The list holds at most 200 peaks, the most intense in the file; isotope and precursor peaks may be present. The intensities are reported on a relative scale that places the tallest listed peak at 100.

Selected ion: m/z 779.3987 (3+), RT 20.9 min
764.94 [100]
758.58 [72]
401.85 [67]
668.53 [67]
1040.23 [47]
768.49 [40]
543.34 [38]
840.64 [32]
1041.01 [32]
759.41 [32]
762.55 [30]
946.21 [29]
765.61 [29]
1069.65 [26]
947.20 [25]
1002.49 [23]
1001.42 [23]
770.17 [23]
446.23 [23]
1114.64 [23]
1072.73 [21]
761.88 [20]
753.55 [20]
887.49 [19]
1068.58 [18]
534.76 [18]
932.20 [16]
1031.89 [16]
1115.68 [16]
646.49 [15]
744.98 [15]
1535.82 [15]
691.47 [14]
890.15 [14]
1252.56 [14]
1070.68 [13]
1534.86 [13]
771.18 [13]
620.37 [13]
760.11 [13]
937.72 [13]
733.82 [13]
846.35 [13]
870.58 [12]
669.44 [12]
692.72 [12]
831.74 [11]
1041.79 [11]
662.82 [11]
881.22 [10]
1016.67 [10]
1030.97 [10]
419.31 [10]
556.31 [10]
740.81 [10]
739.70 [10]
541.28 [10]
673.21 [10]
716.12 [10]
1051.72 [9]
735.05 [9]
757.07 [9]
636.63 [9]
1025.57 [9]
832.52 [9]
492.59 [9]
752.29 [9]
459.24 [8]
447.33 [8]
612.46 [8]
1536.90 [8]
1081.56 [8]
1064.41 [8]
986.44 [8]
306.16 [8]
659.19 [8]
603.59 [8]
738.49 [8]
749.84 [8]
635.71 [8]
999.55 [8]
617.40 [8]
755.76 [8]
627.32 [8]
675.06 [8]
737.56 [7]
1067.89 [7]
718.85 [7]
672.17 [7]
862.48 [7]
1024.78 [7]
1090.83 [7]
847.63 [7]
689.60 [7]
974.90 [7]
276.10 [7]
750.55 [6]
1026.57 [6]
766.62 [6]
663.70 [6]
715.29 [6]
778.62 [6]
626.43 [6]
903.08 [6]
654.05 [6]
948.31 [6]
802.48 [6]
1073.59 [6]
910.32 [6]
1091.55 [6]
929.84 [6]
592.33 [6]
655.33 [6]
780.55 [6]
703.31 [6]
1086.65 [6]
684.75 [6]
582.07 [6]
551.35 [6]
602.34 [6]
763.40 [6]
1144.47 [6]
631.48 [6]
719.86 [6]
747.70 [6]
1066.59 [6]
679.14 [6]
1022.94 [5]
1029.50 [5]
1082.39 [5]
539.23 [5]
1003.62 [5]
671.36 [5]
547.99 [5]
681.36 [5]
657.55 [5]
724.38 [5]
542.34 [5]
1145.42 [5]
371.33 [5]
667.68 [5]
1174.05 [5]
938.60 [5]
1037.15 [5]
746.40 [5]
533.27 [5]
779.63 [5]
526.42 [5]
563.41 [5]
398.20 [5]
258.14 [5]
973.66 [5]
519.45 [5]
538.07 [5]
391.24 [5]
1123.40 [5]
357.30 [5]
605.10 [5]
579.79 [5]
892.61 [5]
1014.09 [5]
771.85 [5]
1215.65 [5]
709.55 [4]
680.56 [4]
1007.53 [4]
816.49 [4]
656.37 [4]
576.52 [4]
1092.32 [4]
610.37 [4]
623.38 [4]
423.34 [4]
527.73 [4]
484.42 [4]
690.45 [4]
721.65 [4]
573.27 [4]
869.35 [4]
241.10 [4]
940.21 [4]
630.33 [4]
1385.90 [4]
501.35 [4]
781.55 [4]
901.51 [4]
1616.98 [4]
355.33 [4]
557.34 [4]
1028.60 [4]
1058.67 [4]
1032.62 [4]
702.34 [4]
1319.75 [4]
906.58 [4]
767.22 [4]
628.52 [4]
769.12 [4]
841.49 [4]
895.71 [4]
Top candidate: TRWNVNTELHPADRAEIASR
Conf.: confident, 99%
Modified residues: none
Theoretical neutral mass: 2335.1781 Da
Precursor error: -1.7 ppm
Matched intensity: 25%
Bond coverage: 12 of 19
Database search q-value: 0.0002
Protein: Cytochrome C oxidase subunit IV (PMID:12467979) (trCOIV, Q4GYG7)
Position in protein: 199-218
Species: Trypanosoma brucei
Precursor neutral mass: 2335.174 Da
Identified fragments:
b2 258.14
y7²⁺ 401.85
y4 446.23
y4 M+1 447.33
y8²⁺ 459.24
b4-NH3 541.28
y10²⁺ 543.34
y6 646.49
y12²⁺ 668.53
y7 802.48
y15²⁺ 840.64
b14²⁺ 846.35
y16²⁺ 890.15
b16²⁺ 946.21
b8 1001.42
b17²⁺ 1002.49
y18²⁺ 1040.23
b19-H2O²⁺ 1072.73
b19²⁺ 1081.56
b9 1114.64
b9 M+1 1115.68
b13 1534.86
b13 M+1 1535.82

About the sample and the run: Sample from Trypanosoma brucei brucei TREU927. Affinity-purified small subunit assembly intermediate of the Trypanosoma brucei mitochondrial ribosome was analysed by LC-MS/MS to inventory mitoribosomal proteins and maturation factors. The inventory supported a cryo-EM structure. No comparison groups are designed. The peptides come from proteins digested with trypsin. Measurements were performed with LTQ Orbitrap Elite as the instrument. MS2 resolution: low (0.5 m/z tolerance).